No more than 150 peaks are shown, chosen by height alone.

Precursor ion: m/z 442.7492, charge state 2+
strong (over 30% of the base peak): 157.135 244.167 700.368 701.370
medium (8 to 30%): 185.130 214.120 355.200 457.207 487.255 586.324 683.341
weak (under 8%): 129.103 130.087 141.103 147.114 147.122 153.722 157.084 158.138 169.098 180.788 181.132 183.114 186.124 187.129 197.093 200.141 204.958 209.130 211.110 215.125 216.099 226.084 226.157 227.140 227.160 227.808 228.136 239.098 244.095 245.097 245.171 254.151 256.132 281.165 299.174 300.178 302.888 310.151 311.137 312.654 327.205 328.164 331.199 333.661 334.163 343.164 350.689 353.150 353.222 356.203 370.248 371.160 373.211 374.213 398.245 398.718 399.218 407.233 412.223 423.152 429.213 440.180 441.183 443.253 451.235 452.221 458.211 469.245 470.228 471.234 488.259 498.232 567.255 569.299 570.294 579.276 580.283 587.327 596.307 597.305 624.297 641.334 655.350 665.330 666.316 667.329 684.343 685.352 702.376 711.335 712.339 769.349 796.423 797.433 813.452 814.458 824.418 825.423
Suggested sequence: ALNVNEPK - firm, 99%
Elemental formula: C38H65N11O13
Precursor mass error: +8.5 ppm
Bond coverage: 7 of 7
Protein match: Dynein axonemal assembly factor 11 (DNAAF11, Q86X45)
Measured neutral mass: 883.484 Da
Order taken from the database: none
Peak labels:
mz,ion
129.10,y1-H2O
130.09,y1-NH3
147.11,y1
157.14,a2
158.14,a2 M+1
185.13,b2
186.12,NV-CO internal
187.13,NV-CO internal M+1
200.14,LN-CO internal
214.12,NV internal
215.13,NV internal M+1
216.10,NE-CO internal
226.08,NE-H2O internal
226.16,y2-H2O
227.14,y2-NH3
227.16,y2-H2O M+1
228.14,LN internal
244.10,NE internal
244.17,y2
245.10,NE internal M+1
245.17,y2 M+1
281.17,b3-H2O
299.17,b3
300.18,b3 M+1
327.21,LNV internal
328.16,NVN internal
343.16,VNE internal
350.69,y6++
355.20,y3-H2O
356.20,y3-H2O M+1
370.25,a4
373.21,y3
374.21,y3 M+1
398.25,b4
398.72,y7-NH3++
407.23,y7++
457.21,NVNE internal
458.21,NVNE internal M+1
469.25,y4-H2O
470.23,y4-NH3
471.23,y4-NH3 M+1
487.26,y4
488.26,y4 M+1
569.30,y5-NH3
586.32,y5
587.33,y5 M+1
641.33,b6
683.34,y6-NH3
684.34,y6-NH3 M+1
685.35,y6-NH3 M+2
700.37,y6
701.37,y6 M+1
702.38,y6 M+2
796.42,y7-NH3
813.45,y7
814.46,y7 M+1

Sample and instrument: The biological material was derived from Homo sapiens. enzyme=trypsin. Fragmentation was carried out by HCD.